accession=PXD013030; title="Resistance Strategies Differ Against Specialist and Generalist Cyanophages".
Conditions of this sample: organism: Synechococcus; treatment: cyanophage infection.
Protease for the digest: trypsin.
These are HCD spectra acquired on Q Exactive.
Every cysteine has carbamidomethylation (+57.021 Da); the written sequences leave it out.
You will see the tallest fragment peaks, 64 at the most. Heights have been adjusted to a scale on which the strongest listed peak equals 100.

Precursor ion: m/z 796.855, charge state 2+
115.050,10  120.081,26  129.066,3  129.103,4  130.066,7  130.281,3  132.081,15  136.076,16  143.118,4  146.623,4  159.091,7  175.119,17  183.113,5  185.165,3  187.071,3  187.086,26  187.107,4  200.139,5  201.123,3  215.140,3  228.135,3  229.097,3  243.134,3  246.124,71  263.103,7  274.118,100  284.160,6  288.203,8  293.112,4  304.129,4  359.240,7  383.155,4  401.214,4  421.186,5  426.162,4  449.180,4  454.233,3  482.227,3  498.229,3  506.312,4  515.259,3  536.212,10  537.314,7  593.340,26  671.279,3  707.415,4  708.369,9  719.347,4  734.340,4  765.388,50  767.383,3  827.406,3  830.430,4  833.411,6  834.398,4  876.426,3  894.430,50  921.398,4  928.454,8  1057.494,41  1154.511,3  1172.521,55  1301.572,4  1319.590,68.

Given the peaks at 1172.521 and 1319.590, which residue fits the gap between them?
Subtraction gives 147.069, which matches the residue mass of phenylalanine (F) (147.068).

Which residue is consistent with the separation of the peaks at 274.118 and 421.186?
A residue mass of 147.068, that of phenylalanine (F), matches the observed gap of 147.068.

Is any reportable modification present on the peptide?
No, none to report.

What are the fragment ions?
F immonium at 120.08, Y immonium at 136.08, W immonium at 159.09, y1 at 175.12, internal-EG at 187.07, a2 at 246.12, internal-FD at 263.10, b2 at 274.12, y2 at 288.20, internal-YE at 293.11, y3 at 359.24, b3 at 421.19, internal-WFD at 449.18, y4 at 506.31, b4 at 536.21, y5 at 593.34, y6 at 708.37, y7 at 765.39, y8-H2O at 876.43, y8 at 894.43, y9 at 1057.49, y10-H2O at 1154.51, y10 at 1172.52, y11-H2O at 1301.57, y11 at 1319.59

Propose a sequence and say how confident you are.
SWFDYEGDSFALR, 0.99

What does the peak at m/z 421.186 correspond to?
Peak m/z 421.186 -> b3: the first 3 residues (SWF), charge 1+.

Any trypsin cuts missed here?
Zero.

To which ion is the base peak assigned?
At m/z 274.118 the ion is b2, which denotes the first 2 residues (SW), charge 1+.

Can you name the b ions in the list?
b2, b3 and b4.